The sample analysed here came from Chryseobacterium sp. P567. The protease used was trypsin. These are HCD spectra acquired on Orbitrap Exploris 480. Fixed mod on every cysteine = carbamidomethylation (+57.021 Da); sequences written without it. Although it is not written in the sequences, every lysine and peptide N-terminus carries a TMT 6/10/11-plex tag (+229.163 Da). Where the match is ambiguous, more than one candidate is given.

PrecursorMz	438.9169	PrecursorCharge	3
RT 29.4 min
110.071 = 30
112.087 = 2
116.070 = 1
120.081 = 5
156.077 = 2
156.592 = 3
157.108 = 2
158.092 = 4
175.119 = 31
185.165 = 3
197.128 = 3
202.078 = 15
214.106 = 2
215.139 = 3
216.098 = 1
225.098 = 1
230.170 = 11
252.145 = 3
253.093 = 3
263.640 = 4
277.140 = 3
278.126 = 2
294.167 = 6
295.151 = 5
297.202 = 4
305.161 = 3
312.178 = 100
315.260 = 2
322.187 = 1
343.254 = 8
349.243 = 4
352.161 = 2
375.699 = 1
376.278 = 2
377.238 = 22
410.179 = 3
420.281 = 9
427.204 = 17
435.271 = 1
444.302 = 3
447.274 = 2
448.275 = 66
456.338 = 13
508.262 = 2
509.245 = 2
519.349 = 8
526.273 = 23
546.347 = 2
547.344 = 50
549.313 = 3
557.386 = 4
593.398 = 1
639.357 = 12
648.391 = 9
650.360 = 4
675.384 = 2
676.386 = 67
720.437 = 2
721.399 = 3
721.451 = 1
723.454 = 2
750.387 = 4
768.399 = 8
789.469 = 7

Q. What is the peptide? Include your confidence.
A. FAVEIVDHR (prob. 99%)

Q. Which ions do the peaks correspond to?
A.
312.178  y2
676.386  b4
448.275  b2
547.344  b3
175.119  y1
110.071  imm H
526.273  y4
377.238  b1
427.204  y3
639.357  y5
230.170  intact tag
420.281  a2
648.391  a4
519.349  a3
768.399  y6
789.469  b5
294.167  y2-18
295.151  y2-17
120.081  imm F
263.640  y4(2+)
158.092  y1-17
750.387  y6-18
349.243  a1
156.592  y2(2+)
253.093  internal-DH
410.179  y3-17
157.108  y1-18
214.106  y3(2+)
508.262  y4-18
112.087  imm R-17
509.245  y4-17
352.161  internal-VDH
375.699  y6-18(2+)
225.098  internal-DH-28